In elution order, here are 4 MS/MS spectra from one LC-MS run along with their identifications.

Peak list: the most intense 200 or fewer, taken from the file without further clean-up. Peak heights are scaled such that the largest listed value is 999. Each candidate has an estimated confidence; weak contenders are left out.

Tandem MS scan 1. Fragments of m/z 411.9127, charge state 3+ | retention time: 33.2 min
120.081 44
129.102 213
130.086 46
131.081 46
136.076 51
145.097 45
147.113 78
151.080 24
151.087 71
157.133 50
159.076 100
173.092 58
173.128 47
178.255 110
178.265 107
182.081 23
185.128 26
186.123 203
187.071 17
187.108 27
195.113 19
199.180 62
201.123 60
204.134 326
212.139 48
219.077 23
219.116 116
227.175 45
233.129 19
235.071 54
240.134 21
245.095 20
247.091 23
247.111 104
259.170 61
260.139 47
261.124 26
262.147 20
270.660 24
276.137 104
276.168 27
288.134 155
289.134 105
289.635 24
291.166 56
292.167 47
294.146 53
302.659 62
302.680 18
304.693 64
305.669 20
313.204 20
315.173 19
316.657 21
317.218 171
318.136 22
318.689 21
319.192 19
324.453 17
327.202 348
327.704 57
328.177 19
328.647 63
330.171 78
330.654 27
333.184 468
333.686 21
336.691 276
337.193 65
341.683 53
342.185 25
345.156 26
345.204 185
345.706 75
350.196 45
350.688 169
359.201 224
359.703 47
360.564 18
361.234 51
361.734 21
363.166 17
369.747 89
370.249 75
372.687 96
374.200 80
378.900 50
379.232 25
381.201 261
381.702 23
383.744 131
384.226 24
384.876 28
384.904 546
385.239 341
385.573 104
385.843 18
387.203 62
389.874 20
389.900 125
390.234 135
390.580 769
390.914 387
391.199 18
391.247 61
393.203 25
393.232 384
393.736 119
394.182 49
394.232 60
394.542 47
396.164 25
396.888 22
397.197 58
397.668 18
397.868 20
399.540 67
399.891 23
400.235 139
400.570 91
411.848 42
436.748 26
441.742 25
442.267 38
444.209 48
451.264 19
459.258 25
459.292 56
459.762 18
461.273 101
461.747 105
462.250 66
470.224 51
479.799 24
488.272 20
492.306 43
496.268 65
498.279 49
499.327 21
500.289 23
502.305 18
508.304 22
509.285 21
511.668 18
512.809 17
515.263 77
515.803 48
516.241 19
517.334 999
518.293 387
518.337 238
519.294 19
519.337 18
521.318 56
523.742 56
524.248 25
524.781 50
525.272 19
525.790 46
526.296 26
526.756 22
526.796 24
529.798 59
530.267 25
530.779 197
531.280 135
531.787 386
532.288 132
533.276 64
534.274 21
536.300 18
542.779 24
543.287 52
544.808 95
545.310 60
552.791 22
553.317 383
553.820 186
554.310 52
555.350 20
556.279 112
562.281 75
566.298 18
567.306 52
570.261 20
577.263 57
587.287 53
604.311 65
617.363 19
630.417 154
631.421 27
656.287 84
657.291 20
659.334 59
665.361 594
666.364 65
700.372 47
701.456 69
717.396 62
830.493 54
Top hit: KM(+15.99)KEALLSIGK
Est. probability: 99%
Protein match: Protein FAM136A (FAM136A, Q96C01)
Observed mass: 1232.716 Da
Fragment ions: y1-H2O+ = 129.102, y1-NH3+ = 130.086, y1+ = 147.113, y2-H2O+ = 186.123, y2-NH3+ = 187.108, y2+ = 204.134, b2-CH4SO+ = 212.139, y5++ = 259.170, b2+ = 276.137, b5-NH3++ = 294.146, b5++ = 302.659, y3+ = 317.218, b6-H2O++ = 350.196, b6-NH3++ = 350.688, b6++ = 359.201, b6++ M+1 = 359.703, b3-NH3+ = 387.203, parent-CH4SO+++ = 390.580, parent-CH4SO+++ M+1 = 390.914, parent-CH4SO+++ M+2 = 391.247, internal-KEAL = 442.267, b8++ = 459.258, b8++ M+1 = 459.762, y9++ = 479.799, y5-H2O+ = 499.327, b4-H2O+ = 515.263, b9++ = 515.803, y5+ = 517.334, y5+ M+1 = 518.337, y5+ M+2 = 519.337, y10-CH4SO++ = 521.318, b4+ = 533.276, b4+ M+1 = 534.274, y10-NH3++ = 544.808, y10-NH3++ M+1 = 545.310, y10++ = 553.317, y10++ M+1 = 553.820, b5-NH3+ = 587.287, b5+ = 604.311, parent++ = 617.363, y6+ = 630.417, y6+ M+1 = 631.421, b6-NH3+ = 700.372, y7+ = 701.456, b6+ = 717.396
Looks chimeric with: GTFGGLGSK (2+), giving b2+ = 159.076, y3+ = 291.166, b4+ = 363.166, y5+ = 461.273, y6+ = 518.293, y7+ = 665.361

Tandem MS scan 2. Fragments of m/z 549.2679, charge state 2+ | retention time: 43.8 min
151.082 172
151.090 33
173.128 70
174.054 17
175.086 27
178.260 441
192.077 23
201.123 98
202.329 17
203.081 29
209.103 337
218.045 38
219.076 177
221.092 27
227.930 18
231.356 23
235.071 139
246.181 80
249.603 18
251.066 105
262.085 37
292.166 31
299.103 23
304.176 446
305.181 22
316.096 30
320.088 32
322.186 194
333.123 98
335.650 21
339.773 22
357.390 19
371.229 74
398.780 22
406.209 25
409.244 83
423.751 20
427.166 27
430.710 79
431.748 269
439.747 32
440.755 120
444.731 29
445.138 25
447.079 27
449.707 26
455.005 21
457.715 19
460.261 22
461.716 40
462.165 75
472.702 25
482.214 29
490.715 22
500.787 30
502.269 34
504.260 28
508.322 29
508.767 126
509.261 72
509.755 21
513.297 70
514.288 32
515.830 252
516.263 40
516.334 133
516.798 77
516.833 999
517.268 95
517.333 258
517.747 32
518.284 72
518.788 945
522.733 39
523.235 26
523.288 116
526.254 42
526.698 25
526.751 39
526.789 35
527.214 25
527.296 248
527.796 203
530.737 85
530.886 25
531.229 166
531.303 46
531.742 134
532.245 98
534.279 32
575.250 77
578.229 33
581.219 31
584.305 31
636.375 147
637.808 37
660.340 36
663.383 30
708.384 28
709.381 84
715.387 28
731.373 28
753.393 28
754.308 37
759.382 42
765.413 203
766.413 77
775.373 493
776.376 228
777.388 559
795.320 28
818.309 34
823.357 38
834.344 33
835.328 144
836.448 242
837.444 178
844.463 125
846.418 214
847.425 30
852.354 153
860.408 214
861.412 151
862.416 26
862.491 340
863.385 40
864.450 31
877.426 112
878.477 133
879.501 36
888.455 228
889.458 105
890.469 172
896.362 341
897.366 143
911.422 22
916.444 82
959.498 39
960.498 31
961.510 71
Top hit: M(+15.99)NAELNYKV
Est. probability: 90%
Protein match: Glycolipid transfer protein (GLTP, Q9NZD2)
Observed mass: 1096.521 Da
Fragment ions: y2+ = 246.181, b2+ = 262.085, b3-NH3+ = 316.096, b3+ = 333.123, y3+ = 409.244, b4-NH3+ = 445.138, b4+ = 462.165, b8-NH3++ = 482.214, parent-CH4SO++ = 517.268, y4+ = 523.288, b5+ = 575.250, y5+ = 636.375, y6+ = 765.413, y6+ M+1 = 766.413, b7-H2O+ = 834.344, b7-NH3+ = 835.328, y7+ = 836.448, y7+ M+1 = 837.444, b7+ = 852.354

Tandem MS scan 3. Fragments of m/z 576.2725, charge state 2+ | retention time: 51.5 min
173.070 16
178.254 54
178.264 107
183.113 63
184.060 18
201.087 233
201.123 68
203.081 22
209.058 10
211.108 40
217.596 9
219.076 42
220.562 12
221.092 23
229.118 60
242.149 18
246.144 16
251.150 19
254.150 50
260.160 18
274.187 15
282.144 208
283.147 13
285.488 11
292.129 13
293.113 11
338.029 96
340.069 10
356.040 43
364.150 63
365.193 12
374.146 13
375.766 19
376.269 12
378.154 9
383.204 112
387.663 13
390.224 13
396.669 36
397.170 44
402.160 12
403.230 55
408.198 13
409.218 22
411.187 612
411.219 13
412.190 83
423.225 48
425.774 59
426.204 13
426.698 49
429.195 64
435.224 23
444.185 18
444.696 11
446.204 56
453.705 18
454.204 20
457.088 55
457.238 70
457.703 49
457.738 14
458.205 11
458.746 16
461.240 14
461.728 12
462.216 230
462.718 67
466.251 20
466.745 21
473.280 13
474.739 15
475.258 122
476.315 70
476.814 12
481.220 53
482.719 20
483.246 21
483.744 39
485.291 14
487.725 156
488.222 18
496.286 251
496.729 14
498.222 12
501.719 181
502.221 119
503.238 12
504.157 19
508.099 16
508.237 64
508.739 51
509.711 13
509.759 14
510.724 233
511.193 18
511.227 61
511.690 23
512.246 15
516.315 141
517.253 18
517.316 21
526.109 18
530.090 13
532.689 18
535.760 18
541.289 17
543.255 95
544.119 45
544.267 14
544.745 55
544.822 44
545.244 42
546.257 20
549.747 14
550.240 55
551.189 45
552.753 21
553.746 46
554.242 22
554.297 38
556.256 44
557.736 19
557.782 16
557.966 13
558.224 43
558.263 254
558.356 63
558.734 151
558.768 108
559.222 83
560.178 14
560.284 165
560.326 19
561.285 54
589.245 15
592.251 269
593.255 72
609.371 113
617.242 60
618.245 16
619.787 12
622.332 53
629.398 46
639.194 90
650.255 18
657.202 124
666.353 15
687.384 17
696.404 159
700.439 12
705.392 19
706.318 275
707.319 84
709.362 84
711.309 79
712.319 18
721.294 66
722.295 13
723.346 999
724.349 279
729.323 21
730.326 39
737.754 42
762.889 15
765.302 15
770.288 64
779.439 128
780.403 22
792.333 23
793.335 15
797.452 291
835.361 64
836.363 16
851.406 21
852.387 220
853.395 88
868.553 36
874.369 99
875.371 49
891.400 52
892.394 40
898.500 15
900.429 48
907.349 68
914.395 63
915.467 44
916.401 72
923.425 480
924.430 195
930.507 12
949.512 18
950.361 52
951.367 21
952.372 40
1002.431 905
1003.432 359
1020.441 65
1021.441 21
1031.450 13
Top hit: EVAEYHYQL
Est. probability: 99%
Protein match: Superkiller complex protein 3 (SKIC3, Q6PGP7)
Observed mass: 1150.530 Da
Fragment ions: internal-AE = 201.087, a2+ = 201.123, b2-H2O+ = 211.108, b2+ = 229.118, y2-H2O+ = 242.149, y2+ = 260.160, b3-H2O+ = 282.144, b3-H2O+ M+1 = 283.147, internal-YQ = 292.129, internal-EY = 293.113, internal-AEY = 364.150, b4-H2O+ = 411.187, b4-H2O+ M+1 = 412.190, y3+ = 423.225, y6++ = 426.698, b4+ = 429.195, y7-NH3++ = 453.705, y7-NH3++ M+1 = 454.204, y7++ = 462.216, y7++ M+1 = 462.718, b8-H2O++ = 501.719, b8-H2O++ M+1 = 502.221, y8-NH3++ = 503.238, b8++ = 510.724, b8++ M+1 = 511.227, y4-NH3+ = 543.255, y4+ = 560.284, y4+ M+1 = 561.285, internal-YHYQ = 592.251, internal-YHYQ M+1 = 593.255, y5-NH3+ = 706.318, y5-NH3+ M+1 = 707.319, b6-H2O+ = 711.309, b6-H2O+ M+1 = 712.319, y5+ = 723.346, y5+ M+1 = 724.349, b6+ = 729.323, y6-NH3+ = 835.361, y6-NH3+ M+1 = 836.363, y6+ = 852.387, y6+ M+1 = 853.395, b7-H2O+ = 874.369, b7-H2O+ M+1 = 875.371, y7+ = 923.425, y7+ M+1 = 924.430, b8-H2O+ = 1002.431, b8-H2O+ M+1 = 1003.432, b8+ = 1020.441, b8+ M+1 = 1021.441

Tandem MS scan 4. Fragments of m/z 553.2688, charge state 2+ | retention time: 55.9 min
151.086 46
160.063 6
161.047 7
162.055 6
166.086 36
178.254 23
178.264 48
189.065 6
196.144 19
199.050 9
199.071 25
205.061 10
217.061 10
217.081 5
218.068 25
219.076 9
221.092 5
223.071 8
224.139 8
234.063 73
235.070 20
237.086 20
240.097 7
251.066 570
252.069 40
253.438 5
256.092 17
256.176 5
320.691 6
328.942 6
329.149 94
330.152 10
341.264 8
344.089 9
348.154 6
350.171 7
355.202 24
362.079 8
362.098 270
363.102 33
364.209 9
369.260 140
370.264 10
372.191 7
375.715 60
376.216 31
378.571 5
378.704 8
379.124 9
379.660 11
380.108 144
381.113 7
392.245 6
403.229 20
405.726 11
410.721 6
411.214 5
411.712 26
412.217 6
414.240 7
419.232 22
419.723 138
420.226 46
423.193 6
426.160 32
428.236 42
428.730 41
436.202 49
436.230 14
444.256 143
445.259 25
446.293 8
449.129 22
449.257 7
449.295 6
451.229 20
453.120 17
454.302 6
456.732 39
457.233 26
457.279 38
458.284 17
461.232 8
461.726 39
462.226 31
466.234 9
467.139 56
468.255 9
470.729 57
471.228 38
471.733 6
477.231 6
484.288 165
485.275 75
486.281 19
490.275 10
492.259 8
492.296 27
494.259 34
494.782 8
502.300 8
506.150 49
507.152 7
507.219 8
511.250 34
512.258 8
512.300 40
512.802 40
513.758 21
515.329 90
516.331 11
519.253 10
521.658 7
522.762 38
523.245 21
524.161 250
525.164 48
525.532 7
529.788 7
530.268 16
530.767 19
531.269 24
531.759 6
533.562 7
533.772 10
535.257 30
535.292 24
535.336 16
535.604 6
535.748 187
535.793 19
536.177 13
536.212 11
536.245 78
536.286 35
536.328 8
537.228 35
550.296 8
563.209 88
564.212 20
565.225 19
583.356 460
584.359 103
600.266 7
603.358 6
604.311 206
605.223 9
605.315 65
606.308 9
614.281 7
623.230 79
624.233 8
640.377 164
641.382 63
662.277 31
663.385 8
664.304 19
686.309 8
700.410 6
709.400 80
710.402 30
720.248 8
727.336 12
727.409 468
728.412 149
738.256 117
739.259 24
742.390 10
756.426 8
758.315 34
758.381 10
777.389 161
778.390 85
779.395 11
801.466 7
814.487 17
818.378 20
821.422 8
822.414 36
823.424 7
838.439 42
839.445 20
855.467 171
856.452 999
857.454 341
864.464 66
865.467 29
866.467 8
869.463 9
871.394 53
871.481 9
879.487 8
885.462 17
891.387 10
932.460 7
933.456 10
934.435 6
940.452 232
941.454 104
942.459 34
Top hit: ATYRGDIYF
Est. probability: 90%
Protein match: Heme-binding protein 1 (HEBP1, Q9NRV9)
Observed mass: 1104.523 Da
Fragment ions: y1+ = 166.086, y2+ = 329.149, y2+ M+1 = 330.152, b8-H2O++ = 461.726, b8-H2O++ M+1 = 462.226, b8++ = 470.729, b8++ M+1 = 471.228, b8++ M+2 = 471.733, b4+ = 492.259, b5-H2O+ = 531.269, y5+ = 614.281, b6+ = 664.304, b7+ = 777.389, b7+ M+1 = 778.390, b7+ M+2 = 779.395, b8+ = 940.452, b8+ M+1 = 941.454, b8+ M+2 = 942.459

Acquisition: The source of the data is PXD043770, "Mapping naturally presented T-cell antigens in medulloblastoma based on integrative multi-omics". The analysed material came from Homo sapiens. Immunopeptidomics atlas of medulloblastoma: HLA class I and class II peptides were immunoprecipitated from tumors of patients and sequenced by LC-MS/MS to find tumor-associated antigens, compared against a benign immunopeptidome database and integrated with transcriptomic and epigenetic data. Each tumor gives HLA class I and, for some, class II eluates, often with repeated injections. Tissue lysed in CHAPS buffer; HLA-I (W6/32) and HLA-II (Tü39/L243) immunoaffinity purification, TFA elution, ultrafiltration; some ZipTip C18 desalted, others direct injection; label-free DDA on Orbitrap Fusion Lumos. Conditions of this sample: material: brain tumor tissue; clinical group: medulloblastoma; extract: HLA class I immunoprecipitation (W6/32). These peptides were analyzed without prior protease digestion. The instrument was Orbitrap Fusion Lumos, and the fragmentation method was CID.